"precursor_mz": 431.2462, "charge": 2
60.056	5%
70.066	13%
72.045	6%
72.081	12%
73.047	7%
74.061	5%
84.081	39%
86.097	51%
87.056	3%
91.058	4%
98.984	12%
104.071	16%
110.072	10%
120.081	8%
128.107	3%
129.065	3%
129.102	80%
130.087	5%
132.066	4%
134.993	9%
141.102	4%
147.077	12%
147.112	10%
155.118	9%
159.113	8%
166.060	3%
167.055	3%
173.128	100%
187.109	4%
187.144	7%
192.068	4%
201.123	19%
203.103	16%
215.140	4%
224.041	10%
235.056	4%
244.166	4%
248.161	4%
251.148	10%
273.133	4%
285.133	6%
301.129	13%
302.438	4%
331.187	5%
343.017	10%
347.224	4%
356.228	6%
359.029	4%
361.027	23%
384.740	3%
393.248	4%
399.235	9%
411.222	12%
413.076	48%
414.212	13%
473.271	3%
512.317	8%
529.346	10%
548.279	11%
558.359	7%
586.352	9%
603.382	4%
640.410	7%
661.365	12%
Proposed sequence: SIIHYTK 75%
Marked peaks:
74.061: immonium T
84.081: immonium K-NH3
86.097: immonium L/I
110.072: immonium H
129.102: y1-H2O
130.087: y1-NH3
147.112: y1
173.128: a2
201.123: b2
248.161: y2
331.187: y5 2+
411.222: y3
414.212: internal IHY
548.279: y4
661.365: y5

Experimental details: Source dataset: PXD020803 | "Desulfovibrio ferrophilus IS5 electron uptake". Organism of origin: Desulfovibrio ferrophilus. Whole cells lysed with SDS, trypsin digestion, formic acid quench, C18 spin-column desalting; Acquity M-Class UPLC with Orbitrap Q Exactive HF-X; Byonic database search. Recorded for this sample: strain: IS5; material: whole cells. Digestion of the proteins employed trypsin.